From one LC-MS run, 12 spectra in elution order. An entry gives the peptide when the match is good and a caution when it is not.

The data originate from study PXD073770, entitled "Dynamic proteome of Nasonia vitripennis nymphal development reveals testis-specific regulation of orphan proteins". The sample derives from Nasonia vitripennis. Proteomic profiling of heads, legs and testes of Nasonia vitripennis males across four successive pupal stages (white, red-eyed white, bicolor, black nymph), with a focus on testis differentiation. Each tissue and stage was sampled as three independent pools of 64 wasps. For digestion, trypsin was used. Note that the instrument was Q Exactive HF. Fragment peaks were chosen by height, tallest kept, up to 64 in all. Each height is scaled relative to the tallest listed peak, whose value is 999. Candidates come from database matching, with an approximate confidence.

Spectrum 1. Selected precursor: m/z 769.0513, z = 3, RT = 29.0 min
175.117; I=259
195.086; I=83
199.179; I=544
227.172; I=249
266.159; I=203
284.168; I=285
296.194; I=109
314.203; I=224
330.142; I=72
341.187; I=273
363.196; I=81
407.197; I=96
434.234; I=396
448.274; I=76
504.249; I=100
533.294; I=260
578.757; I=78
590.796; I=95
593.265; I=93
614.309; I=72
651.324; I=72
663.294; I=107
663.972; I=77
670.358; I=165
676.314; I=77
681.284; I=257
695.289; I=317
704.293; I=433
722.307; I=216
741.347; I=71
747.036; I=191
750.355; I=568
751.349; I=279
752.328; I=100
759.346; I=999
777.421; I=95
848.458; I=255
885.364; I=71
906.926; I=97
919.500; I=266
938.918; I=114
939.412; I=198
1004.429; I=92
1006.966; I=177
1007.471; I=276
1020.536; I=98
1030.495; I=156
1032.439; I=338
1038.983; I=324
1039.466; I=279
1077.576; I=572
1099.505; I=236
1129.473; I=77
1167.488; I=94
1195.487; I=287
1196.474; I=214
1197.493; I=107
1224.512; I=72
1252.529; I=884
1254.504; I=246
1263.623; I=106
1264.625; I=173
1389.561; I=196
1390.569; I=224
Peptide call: LLSLSEKTEEQNNM(ox)HVASTR picked at isotope +2
Probability correct: 80%
Other possibilities: other (20%)
Assigned peaks: 175.117 (y1) | 199.179 (a2) | 227.172 (b2) | 296.194 (b3-H2O) | 314.203 (b3) | 363.196 (y3) | 434.234 (y4) | 533.294 (y5) | 578.757 (y10-NH3++) | 663.972 (y17+++) | 670.358 (y6) | 938.918 (y16++) | 939.412 (y16++ M+1) | 1038.983 (y18++)

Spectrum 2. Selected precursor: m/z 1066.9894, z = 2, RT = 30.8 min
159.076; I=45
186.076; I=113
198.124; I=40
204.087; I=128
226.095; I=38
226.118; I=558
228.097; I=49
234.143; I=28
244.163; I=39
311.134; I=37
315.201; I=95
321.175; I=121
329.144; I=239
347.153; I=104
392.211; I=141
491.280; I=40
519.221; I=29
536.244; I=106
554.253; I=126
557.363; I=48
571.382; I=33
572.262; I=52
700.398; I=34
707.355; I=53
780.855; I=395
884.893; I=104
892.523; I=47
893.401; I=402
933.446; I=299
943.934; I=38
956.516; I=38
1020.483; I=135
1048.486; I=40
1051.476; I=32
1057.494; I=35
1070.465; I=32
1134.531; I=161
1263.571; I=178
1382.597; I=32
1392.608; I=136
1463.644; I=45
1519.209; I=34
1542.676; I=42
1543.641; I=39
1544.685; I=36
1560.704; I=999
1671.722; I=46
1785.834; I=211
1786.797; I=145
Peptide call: SASTPQPAEENSPESEVASSK picked at isotope +1
Probability correct: 99%
Formula: C86H138N24O39; Calculated monoisotopic mass: 2130.9553 Da; Intensity explained: 80%; Bond coverage: 15 of 20
Assigned peaks: 159.076 (b2) | 198.124 (internal PQ-CO) | 226.118 (internal PQ) | 228.097 (b3-H2O) | 234.143 (y2) | 321.175 (y3) | 329.144 (b4-H2O) | 347.153 (b4) | 392.211 (y4) | 491.280 (y5) | 554.253 (b6-H2O) | 572.262 (b6) | 707.355 (y7) | 780.855 (y15++) | 884.893 (y17-NH3++) | 893.401 (y17++) | 933.446 (y9) | 943.934 (y18++) | 1020.483 (y10) | 1057.494 (prec-H2O++) | 1134.531 (y11) | 1263.571 (y12) | 1392.608 (y13) | 1463.644 (y14) | 1542.676 (y15-H2O) | 1560.704 (y15) | 1671.722 (y16-NH3) | 1785.834 (y17)

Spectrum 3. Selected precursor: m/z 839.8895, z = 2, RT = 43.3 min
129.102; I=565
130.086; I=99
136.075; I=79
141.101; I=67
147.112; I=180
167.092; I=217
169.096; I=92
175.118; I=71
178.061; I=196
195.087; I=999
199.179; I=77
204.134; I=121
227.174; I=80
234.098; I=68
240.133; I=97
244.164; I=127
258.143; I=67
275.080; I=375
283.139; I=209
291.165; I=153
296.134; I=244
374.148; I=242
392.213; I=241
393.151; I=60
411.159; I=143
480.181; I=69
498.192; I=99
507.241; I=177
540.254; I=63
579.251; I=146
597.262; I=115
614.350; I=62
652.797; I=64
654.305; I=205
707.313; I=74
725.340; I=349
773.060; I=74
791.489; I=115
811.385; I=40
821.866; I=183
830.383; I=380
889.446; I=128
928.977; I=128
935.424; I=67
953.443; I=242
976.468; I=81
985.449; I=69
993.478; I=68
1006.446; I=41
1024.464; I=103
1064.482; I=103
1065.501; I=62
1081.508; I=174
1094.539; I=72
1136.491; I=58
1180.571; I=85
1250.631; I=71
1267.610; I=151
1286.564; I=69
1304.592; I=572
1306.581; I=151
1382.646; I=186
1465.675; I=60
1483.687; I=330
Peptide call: GHTDSVQDIAFDTSGK picked at isotope +1
Probability correct: 99%
Formula: C70H108N20O28; Calculated monoisotopic mass: 1676.7642 Da; Intensity explained: 62%; Bond coverage: 12 of 15
Assigned peaks: 129.102 (y1-H2O) | 130.086 (y1-NH3) | 147.112 (y1) | 167.092 (a2) | 195.087 (b2) | 204.134 (y2) | 291.165 (y3) | 296.134 (b3) | 392.213 (y4) | 393.151 (b4-H2O) | 411.159 (b4) | 480.181 (b5-H2O) | 498.192 (b5) | 507.241 (y5) | 579.251 (b6-H2O) | 597.262 (b6) | 654.305 (y6) | 707.313 (b7-H2O) | 725.340 (y7) | 830.383 (prec-H2O++) | 935.424 (b9-H2O) | 953.443 (b9) | 1006.446 (b10-H2O) | 1024.464 (b10) | 1064.482 (y10-NH3) | 1081.508 (y10) | 1180.571 (y11) | 1267.610 (y12) | 1286.564 (b12) | 1382.646 (y13) | 1465.675 (y14-H2O) | 1483.687 (y14)

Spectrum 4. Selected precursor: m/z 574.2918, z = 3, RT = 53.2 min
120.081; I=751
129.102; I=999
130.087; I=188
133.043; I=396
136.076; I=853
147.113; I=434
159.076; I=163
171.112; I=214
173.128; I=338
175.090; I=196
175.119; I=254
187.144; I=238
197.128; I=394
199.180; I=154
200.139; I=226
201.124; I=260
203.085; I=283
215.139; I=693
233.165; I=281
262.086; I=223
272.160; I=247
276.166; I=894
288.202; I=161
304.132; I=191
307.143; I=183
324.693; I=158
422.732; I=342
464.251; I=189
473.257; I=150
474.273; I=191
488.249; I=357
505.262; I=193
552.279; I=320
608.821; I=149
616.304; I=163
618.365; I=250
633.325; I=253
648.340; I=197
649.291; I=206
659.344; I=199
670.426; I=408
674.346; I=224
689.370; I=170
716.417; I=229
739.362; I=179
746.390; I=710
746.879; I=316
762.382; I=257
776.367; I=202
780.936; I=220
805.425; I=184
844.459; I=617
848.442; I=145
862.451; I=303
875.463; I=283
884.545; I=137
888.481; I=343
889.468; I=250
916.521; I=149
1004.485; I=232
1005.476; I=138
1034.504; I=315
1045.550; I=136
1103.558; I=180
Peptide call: EIC(cam)TIVDLC(cam)KPDTR picked at isotope +1
Probability correct: 90%
Formula: C71H122N20O25S2; Calculated monoisotopic mass: 1718.8331 Da; Intensity explained: 22%; Bond coverage: 9 of 13
Assigned peaks: 133.043 (imm. C(cam)) | 175.119 (y1) | 215.139 (a2) | 276.166 (y2) | 488.249 (y4) | 552.279 (y9++) | 608.821 (y10++) | 659.344 (y11++) | 739.362 (y12++) | 776.367 (y6) | 1004.485 (y8) | 1103.558 (y9)

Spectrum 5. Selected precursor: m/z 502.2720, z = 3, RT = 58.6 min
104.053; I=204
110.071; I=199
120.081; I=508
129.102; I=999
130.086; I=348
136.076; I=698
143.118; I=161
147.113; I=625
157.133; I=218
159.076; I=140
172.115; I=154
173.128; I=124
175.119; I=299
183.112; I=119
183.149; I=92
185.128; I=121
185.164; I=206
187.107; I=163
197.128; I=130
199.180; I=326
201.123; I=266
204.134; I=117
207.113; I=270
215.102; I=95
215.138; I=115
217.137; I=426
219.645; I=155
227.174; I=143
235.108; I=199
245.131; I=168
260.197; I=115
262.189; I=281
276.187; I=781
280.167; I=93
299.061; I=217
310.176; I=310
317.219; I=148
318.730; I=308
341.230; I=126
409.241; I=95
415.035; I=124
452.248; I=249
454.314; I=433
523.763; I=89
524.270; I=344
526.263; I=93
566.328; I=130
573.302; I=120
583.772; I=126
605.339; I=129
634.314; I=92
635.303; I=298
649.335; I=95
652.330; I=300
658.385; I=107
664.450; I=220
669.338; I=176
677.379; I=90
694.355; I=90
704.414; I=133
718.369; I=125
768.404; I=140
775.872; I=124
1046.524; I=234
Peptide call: MLIVGEADNVWKK picked at isotope +2
Probability correct: 60%
Other possibilities: other (40%)
Assigned peaks: 104.053 (imm. M) | 129.102 (y1-H2O) | 130.086 (y1-NH3) | 147.113 (y1) | 217.137 (a2) | 245.131 (b2) | 523.763 (y9++) | 573.302 (y10++) | 677.379 (y12-H2O++) | 1046.524 (y9)

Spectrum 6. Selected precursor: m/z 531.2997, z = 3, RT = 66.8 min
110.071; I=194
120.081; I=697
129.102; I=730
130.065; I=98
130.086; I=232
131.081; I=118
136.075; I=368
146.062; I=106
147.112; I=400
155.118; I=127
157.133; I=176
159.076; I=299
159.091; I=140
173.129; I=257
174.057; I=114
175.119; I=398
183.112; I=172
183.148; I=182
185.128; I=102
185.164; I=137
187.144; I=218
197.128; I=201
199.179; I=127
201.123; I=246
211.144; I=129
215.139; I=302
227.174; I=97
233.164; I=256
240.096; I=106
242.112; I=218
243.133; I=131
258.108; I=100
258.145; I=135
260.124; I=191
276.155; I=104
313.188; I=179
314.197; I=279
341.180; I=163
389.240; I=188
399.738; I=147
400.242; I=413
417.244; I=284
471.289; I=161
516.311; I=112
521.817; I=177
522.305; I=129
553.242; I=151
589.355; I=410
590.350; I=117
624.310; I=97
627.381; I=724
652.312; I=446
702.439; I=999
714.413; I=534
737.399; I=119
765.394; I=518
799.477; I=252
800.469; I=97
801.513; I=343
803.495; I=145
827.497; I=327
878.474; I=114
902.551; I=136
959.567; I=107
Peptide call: KFNM(diox)VIISPILER
Probability correct: 85%
Other possibilities: other (15%)
Formula: C72H122N18O20S; Calculated monoisotopic mass: 1590.8803 Da; Precursor error: -1.9 ppm; Intensity explained: 30%; Bond coverage: 7 of 12
Assigned peaks: 120.081 (imm. F) | 175.119 (y1) | 314.197 (y5++) | 417.244 (y3) | 553.242 (b4) | 627.381 (y5) | 652.312 (b5) | 714.413 (y6) | 737.399 (a6) | 765.394 (b6) | 827.497 (y7) | 878.474 (b7)

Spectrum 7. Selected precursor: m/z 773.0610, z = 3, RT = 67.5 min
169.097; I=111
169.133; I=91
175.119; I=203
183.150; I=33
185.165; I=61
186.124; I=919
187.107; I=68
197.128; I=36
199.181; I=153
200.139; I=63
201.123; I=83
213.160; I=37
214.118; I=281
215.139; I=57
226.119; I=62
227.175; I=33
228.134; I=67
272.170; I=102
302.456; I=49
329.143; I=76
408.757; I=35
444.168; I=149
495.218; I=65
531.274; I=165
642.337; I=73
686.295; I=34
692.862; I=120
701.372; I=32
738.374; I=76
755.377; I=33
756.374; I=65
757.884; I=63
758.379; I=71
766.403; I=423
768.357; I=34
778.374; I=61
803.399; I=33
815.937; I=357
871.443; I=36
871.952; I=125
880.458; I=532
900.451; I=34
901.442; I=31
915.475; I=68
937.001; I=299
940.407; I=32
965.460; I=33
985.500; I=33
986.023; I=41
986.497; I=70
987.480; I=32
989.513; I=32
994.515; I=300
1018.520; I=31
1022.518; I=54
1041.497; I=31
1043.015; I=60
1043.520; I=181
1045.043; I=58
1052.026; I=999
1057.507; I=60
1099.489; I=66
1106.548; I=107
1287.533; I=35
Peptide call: NVDDIEVFTHTNDTLASLRR picked at isotope +1
Probability correct: 99%
Formula: C98H158N30O35; Calculated monoisotopic mass: 2315.1506 Da; Intensity explained: 70%; Bond coverage: 10 of 19
Assigned peaks: 175.119 (y1) | 186.124 (a2) | 197.128 (internal TL-H2O) | 201.123 (internal SL) | 214.118 (b2) | 215.139 (internal TL) | 329.143 (b3) | 408.757 (y7++) | 444.168 (b4) | 642.337 (y11++) | 686.295 (b6) | 692.862 (y12++) | 757.884 (y13-NH3++) | 758.379 (y13-NH3++ M+1) | 766.403 (y13++) | 815.937 (y14++) | 871.952 (y15-NH3++) | 880.458 (y15++) | 937.001 (y16++) | 985.500 (y17-H2O++) | 994.515 (y17++) | 1043.015 (y18-H2O++) | 1043.520 (y18-NH3++) | 1052.026 (y18++)

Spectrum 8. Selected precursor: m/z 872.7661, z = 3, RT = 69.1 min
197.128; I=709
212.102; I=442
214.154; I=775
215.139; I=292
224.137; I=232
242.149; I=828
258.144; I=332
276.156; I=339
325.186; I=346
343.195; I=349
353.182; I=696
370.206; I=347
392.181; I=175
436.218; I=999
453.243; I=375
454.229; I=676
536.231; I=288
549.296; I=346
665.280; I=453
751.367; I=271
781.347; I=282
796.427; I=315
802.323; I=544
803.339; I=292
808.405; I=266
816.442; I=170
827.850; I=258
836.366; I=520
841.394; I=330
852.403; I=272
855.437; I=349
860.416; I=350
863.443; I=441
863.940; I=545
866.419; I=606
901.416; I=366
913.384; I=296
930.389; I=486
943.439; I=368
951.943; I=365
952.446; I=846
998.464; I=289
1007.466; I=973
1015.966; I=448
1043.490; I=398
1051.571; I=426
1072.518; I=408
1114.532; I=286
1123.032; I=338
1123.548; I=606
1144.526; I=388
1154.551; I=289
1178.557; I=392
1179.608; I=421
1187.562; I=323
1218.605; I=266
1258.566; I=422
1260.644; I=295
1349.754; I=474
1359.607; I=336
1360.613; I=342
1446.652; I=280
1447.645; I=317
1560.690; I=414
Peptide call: QLQTLQTLQNSTNTIQHEMEEK picked at isotope +2
Probability correct: 99%
Formula: C108H180N32O41S; Calculated monoisotopic mass: 2613.2704 Da; Intensity explained: 64%; Bond coverage: 16 of 21
Assigned peaks: 197.128 (internal TL-H2O) | 214.154 (a2) | 215.139 (internal TL) | 224.137 (b2-H2O) | 242.149 (b2) | 258.144 (y2-H2O) | 276.156 (y2) | 325.186 (internal LQT-H2O) | 343.195 (internal LQT) | 353.182 (b3-NH3) | 370.206 (b3) | 453.243 (b4-H2O) | 454.229 (b4-NH3) | 536.231 (y4) | 665.280 (y5) | 796.427 (b7-NH3) | 836.366 (y14-NH3++) | 866.419 (prec-NH3+++) | 901.416 (y15++) | 913.384 (y7-NH3) | 930.389 (y7) | 943.439 (y16-NH3++) | 951.943 (y16++) | 952.446 (y16++ M+1) | 1007.466 (y17-NH3++) | 1015.966 (y17++) | 1043.490 (y8) | 1072.518 (y18++) | 1114.532 (y19-NH3++) | 1123.032 (y19++) | 1144.526 (y9) | 1178.557 (y20-NH3++) | 1258.566 (y10) | 1359.607 (y11) | 1360.613 (y11 M+1) | 1446.652 (y12) | 1447.645 (y12 M+1) | 1560.690 (y13)

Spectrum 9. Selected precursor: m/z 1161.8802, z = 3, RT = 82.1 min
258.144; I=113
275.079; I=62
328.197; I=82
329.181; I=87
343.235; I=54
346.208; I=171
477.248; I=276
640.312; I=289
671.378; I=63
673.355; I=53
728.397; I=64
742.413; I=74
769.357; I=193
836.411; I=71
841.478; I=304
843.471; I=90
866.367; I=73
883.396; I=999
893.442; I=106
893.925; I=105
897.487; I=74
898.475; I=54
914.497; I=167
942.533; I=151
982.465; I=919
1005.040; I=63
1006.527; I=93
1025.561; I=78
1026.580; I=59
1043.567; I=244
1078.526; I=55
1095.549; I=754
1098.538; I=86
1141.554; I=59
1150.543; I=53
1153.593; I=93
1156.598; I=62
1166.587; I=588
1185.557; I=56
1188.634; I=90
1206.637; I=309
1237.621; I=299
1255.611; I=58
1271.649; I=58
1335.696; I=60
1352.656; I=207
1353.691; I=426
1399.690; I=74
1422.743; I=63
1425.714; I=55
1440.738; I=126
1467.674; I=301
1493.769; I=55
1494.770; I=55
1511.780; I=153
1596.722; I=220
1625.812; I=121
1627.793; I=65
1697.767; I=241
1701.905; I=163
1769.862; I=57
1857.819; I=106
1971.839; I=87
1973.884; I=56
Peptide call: SLGLGDKGITTYFSANC(cam)TEDDAALVNEYMQAK picked at isotope +1
Probability correct: 99%
Formula: C149H232N38O54S2; Calculated monoisotopic mass: 3481.6018 Da; Intensity explained: 80%; Bond coverage: 24 of 31
Assigned peaks: 258.144 (b3) | 275.079 (internal NC(cam)) | 328.197 (y3-H2O) | 329.181 (y3-NH3) | 346.208 (y3) | 477.248 (y4) | 640.312 (y5) | 671.378 (b7) | 728.397 (b8) | 769.357 (y6) | 841.478 (b9) | 866.367 (y7-NH3) | 883.396 (y7) | 942.533 (b10) | 982.465 (y8) | 1025.561 (b11-H2O) | 1043.567 (b11) | 1078.526 (y9-NH3) | 1095.549 (y9) | 1166.587 (y10) | 1188.634 (b12-H2O) | 1206.637 (b12) | 1237.621 (y11) | 1335.696 (b13-H2O) | 1352.656 (y12) | 1353.691 (b13) | 1422.743 (b14-H2O) | 1440.738 (b14) | 1467.674 (y13) | 1493.769 (b15-H2O) | 1494.770 (b15-H2O M+1) | 1511.780 (b15) | 1596.722 (y14) | 1625.812 (b16) | 1697.767 (y15) | 1857.819 (y16) | 1971.839 (y17)

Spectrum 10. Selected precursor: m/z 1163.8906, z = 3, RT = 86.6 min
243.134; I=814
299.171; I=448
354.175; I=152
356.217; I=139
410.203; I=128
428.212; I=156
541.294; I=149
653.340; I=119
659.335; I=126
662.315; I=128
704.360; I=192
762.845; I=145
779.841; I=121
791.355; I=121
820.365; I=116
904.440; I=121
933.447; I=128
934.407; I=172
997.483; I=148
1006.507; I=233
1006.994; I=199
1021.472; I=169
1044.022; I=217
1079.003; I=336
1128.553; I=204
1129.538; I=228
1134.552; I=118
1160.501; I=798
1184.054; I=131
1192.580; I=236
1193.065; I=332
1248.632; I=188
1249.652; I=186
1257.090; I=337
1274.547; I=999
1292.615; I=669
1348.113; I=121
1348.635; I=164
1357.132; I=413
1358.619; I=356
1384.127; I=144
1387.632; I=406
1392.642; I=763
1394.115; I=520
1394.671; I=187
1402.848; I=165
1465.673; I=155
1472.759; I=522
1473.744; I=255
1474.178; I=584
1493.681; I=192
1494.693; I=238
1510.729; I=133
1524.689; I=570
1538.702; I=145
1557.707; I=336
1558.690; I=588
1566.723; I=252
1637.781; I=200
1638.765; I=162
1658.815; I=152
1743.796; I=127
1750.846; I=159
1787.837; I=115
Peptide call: LELGQYAEAEQVYQDLLHINPENTSYYMR picked at isotope +2
Probability correct: 99%
Formula: C155H231N39O51S; Calculated monoisotopic mass: 3486.6402 Da; Intensity explained: 62%; Bond coverage: 20 of 28
Assigned peaks: 243.134 (b2) | 299.171 (internal LGQ) | 356.217 (b3) | 428.212 (internal ELGQ) | 541.294 (b5) | 704.360 (b6) | 762.845 (y12++) | 820.365 (y6) | 904.440 (b8) | 933.447 (y15++) | 934.407 (y7) | 997.483 (y16++) | 1079.003 (y17++) | 1128.553 (y18++) | 1160.501 (y9) | 1184.054 (y19-NH3++) | 1192.580 (y19++) | 1257.090 (y20++) | 1274.547 (y10) | 1292.615 (y21++) | 1348.113 (y22-H2O++) | 1357.132 (y22++) | 1384.127 (y23-NH3++) | 1387.632 (y11) | 1392.642 (y23++) | 1465.673 (y24-NH3++) | 1474.178 (y24++) | 1494.693 (b13) | 1524.689 (y12) | 1557.707 (y26-H2O++) | 1566.723 (y26++) | 1637.781 (y13) | 1750.846 (y14)

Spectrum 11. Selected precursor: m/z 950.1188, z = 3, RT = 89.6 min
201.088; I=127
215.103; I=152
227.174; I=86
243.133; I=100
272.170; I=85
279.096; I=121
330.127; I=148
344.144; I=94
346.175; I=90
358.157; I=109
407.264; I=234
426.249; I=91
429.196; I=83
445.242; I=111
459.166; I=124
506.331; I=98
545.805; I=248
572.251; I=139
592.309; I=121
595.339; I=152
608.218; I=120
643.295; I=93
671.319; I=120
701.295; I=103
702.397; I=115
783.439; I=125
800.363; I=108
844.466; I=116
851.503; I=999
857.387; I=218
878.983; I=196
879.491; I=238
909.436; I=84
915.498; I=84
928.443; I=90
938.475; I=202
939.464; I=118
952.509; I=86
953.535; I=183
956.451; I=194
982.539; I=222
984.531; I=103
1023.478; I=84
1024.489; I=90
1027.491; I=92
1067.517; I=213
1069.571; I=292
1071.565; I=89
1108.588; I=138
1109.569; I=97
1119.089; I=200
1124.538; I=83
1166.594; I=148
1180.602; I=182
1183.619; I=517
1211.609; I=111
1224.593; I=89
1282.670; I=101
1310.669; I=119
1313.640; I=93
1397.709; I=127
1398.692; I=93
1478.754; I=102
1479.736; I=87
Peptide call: VDVDELEGVAEEYDVNSMPTFVFIK picked at isotope +3
Probability correct: 98%
Formula: C128H193N27O44S; Calculated monoisotopic mass: 2844.3415 Da; Intensity explained: 50%; Bond coverage: 15 of 24
Assigned peaks: 201.088 (internal AE) | 215.103 (b2) | 243.133 (internal EL) | 279.096 (internal YD) | 330.127 (internal DVD) | 344.144 (internal VDE) | 346.175 (internal PTF) | 358.157 (internal DEL) | 407.264 (y3) | 426.249 (y7++) | 429.196 (b4) | 445.242 (internal PTFV) | 506.331 (y4) | 592.309 (y10++) | 671.319 (b6) | 800.363 (b7) | 851.503 (y7) | 857.387 (b8) | 956.451 (b9) | 982.539 (y8) | 1027.491 (b10) | 1069.571 (y9) | 1166.594 (y10-NH3) | 1183.619 (y10) | 1282.670 (y11) | 1397.709 (y12)

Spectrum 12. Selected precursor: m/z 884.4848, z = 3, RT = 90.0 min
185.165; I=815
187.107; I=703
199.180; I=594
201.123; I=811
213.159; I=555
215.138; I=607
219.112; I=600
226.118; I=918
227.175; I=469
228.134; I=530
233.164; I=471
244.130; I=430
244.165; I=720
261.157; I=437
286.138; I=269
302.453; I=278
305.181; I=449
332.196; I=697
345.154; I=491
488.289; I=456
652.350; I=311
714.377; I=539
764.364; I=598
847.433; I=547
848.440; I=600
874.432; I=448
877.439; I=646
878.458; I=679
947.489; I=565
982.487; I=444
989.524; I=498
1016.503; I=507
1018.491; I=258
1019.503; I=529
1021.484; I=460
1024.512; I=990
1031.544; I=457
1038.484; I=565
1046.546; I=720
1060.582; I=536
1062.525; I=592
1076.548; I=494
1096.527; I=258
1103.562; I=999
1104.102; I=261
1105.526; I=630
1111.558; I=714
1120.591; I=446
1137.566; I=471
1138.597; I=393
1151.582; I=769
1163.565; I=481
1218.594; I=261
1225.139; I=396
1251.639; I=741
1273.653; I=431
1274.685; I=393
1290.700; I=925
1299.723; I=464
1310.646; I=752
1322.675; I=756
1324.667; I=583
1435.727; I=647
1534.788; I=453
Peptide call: TVDKDLFNEALLGLEIFDRELAK picked at isotope +2
Probability correct: 60%
Other possibilities: other (40%)
Assigned peaks: 201.123 (b2) | 714.377 (y6-NH3) | 878.458 (y7) | 989.524 (y17++) | 1062.525 (b9) | 1103.562 (y9-NH3) | 1120.591 (y9) | 1151.582 (b20-NH3++) | 1225.139 (y21++) | 1273.653 (y11-NH3) | 1274.685 (y22++) | 1290.700 (y11)